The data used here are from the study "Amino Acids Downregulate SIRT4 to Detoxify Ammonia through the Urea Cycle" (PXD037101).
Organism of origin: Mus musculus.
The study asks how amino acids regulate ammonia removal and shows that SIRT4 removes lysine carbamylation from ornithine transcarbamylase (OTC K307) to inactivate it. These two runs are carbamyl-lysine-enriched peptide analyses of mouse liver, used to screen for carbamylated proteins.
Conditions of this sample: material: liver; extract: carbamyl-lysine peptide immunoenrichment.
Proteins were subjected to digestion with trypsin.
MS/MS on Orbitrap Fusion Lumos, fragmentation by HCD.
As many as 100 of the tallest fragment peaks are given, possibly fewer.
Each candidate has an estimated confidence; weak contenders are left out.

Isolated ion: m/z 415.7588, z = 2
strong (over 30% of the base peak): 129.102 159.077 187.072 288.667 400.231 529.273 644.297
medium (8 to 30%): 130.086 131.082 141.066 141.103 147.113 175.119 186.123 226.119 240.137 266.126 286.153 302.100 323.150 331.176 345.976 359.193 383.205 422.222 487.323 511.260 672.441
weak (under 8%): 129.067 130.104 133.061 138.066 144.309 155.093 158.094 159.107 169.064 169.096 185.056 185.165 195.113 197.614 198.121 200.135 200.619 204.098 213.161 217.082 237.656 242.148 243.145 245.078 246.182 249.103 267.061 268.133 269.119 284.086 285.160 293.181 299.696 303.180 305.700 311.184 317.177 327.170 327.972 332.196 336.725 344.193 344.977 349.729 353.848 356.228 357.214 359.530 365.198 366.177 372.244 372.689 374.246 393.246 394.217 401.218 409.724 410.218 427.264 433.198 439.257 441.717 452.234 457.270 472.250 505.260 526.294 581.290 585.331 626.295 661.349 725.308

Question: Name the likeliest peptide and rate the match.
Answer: SAK(cam)IQVK (confidence 0.90)

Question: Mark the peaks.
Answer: [(129.10, "y1-H2O"), (130.09, "y1-NH3"), (130.10, "y1-H2O+i"), (131.08, "a2"), (141.07, "b2-H2O"), (147.11, "y1"), (159.08, "b2"), (246.18, "y2"), (327.17, "b3-NH3"), (336.73, "y5^2"), (344.19, "b3"), (356.23, "y3-H2O"), (357.21, "y3-NH3"), (372.24, "y6^2"), (374.25, "y3"), (427.26, "internal-K(cam)IQ"), (457.27, "b4"), (487.32, "y4"), (585.33, "b5"), (672.44, "y5")]

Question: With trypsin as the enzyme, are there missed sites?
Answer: It has none.

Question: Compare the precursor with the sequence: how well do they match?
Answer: Calc. m/z 415.7584, error +1.1 ppm.